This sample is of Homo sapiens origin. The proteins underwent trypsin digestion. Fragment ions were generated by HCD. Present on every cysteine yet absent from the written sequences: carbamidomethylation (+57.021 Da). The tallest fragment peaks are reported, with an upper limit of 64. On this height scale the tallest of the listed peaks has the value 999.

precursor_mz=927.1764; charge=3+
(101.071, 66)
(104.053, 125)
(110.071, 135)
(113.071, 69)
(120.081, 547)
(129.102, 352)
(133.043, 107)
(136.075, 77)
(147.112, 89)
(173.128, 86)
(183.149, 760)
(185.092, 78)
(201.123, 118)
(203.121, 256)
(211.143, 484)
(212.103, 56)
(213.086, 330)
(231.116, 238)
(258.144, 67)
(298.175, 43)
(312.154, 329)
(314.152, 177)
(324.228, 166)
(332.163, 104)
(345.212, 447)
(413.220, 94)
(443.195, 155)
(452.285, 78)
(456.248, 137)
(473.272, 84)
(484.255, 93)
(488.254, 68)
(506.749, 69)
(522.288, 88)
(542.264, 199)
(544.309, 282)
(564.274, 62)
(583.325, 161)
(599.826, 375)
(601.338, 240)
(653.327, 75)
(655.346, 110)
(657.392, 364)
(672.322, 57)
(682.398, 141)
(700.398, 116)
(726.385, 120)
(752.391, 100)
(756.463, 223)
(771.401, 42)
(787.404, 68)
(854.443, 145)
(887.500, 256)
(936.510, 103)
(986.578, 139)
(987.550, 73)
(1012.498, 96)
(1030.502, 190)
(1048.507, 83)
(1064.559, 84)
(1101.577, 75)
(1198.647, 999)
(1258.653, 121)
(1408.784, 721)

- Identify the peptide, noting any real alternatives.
  MVTVGIVCTSPILPLPDVMVLAQPTK
Estimated confidence: 0.99

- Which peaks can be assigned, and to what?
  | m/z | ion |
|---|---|
| 147.112 | y1 |
| 345.212 | y3 |
| 473.272 | y4 |
| 544.309 | y5 |
| 657.392 | y6 |
| 756.463 | y7 |
| 887.500 | y8 |
| 986.578 | y9 |
| 1198.647 | y11 |
| 599.826 | y11 2+ |
| 1408.784 | y13 |
| 231.116 | b2 |
| 332.163 | b3 |
| 488.254 | b5 |
| 601.338 | b6 |
| 700.398 | b7 |
| 1048.507 | b10 |
| 1258.653 | b12 |
| 129.102 | y1-H2O |
| 456.248 | y4-NH3 |
| 314.152 | b3-H2O |
| 413.220 | b4-H2O |
| 583.325 | b6-H2O |
| 682.398 | b7-H2O |
| 1030.502 | b10-H2O |
| 203.121 | a2 |
| 173.128 | VT-CO internal |
| 183.149 | PI-CO internal |
| 185.092 | SP internal |
| 201.123 | VT internal |
| 211.143 | PI internal |
| 213.086 | PD internal |
| 258.144 | TVG internal |
| 298.175 | SPI internal |
| 312.154 | PDV internal |
| 324.228 | PIL internal |
| 443.195 | PDVM internal |
| 522.288 | PLPDV internal |
| 542.264 | PDVMV internal |
| 653.327 | PLPDVM internal |
| 655.346 | PDVMVL internal |
| 101.071 | Q immonium |
| 104.053 | M immonium |
| 133.043 | C(cam) immonium |

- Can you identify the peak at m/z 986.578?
  The signal at m/z 986.578 is annotated y9: the last 9 residues (VMVLAQPTK), charge 1+.

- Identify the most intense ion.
  Ion y11 is the peak at m/z 1198.647: the last 11 residues (PDVMVLAQPTK), charge 1+.

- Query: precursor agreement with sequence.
  The m/z should be 927.1772 in theory, so the error is -0.9 ppm.

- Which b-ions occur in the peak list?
  b2, b3, b5, b6, b7, b10 and b12.